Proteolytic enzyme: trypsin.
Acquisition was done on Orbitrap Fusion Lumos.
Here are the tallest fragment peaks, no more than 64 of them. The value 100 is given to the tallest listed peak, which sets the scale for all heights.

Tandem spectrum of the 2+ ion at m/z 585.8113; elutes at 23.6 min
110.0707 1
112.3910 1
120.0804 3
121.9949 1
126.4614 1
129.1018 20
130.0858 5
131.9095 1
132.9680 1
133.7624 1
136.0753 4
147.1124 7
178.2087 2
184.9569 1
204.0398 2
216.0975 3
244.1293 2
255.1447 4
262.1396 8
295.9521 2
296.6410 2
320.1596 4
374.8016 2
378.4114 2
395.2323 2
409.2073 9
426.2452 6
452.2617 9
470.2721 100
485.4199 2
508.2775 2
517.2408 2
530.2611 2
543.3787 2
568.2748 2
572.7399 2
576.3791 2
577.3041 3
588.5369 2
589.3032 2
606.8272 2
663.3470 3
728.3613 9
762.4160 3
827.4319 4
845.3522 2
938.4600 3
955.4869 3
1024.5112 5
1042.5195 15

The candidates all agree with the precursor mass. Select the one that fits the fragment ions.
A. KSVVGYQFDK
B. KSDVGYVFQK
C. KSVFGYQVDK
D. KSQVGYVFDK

D fits best.

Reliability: firm, 99%
Peaks accounted for: y1-H2O at 129.10, y9 at 1042.52, y3 at 409.21, y6 at 728.36, y2 at 262.14, y1 at 147.11, b9 at 1024.51, y1-NH3 at 130.09, internal VGY at 320.16, y7 at 827.43, imm(Y) at 136.08, y8-NH3 at 938.46, imm(F) at 120.08, prec-NH3(2+) at 577.30, b7 at 762.42, b6 at 663.35, y8 at 955.49, y4 at 508.28, y2-H2O at 244.13